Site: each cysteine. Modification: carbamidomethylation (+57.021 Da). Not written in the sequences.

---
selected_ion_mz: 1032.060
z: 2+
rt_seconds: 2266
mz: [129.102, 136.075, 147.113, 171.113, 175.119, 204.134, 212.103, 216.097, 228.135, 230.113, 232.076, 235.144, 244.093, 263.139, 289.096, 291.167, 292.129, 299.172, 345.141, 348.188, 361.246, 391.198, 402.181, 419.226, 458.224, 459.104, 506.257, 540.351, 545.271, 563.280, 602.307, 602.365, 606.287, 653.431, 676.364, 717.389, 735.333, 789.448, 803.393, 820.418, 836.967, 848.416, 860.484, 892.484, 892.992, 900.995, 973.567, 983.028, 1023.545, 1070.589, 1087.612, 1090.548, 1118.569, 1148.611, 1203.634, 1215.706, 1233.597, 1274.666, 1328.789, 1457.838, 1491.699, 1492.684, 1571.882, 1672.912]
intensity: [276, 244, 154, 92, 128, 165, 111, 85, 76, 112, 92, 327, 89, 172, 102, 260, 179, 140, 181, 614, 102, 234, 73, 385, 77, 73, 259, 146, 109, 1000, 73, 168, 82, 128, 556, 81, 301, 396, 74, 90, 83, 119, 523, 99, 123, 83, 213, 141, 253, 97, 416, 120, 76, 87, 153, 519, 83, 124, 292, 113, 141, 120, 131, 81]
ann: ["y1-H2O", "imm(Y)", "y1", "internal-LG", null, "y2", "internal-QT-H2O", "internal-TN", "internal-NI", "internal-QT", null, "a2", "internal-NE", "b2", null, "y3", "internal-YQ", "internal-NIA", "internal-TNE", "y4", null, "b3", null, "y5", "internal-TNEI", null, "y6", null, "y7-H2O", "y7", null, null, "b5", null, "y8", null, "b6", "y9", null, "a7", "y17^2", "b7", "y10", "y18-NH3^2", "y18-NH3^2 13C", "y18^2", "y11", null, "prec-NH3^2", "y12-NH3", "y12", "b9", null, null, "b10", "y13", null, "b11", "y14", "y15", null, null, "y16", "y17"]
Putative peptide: VYQTNEIKNIALLGSAGSGK [almost certain]
Modifications: none
Elemental formula: C90H151N25O30
Theoretical neutral mass: 2062.1059 Da
Cleavages seen: 18 of 19
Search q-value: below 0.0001
Order taken from the database: V1-Y2

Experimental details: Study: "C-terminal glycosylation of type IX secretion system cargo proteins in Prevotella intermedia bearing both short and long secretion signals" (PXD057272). Derived from Prevotella intermedia ATCC 25611 = DSM 20706. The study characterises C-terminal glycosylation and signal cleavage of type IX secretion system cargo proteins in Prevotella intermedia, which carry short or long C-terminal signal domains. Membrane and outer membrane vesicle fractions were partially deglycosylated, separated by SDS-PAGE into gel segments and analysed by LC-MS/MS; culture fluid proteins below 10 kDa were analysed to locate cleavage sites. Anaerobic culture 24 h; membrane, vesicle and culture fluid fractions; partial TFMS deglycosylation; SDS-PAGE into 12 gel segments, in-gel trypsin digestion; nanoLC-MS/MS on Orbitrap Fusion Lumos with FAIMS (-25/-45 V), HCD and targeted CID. Sample conditions: strain: ATCC 25611; medium: brain-heart infusion and tryptic soy broth with hemin, vitamin K and cysteine; time: 24 h growth. The enzyme used for digestion was trypsin. Spectra from Orbitrap Fusion Lumos.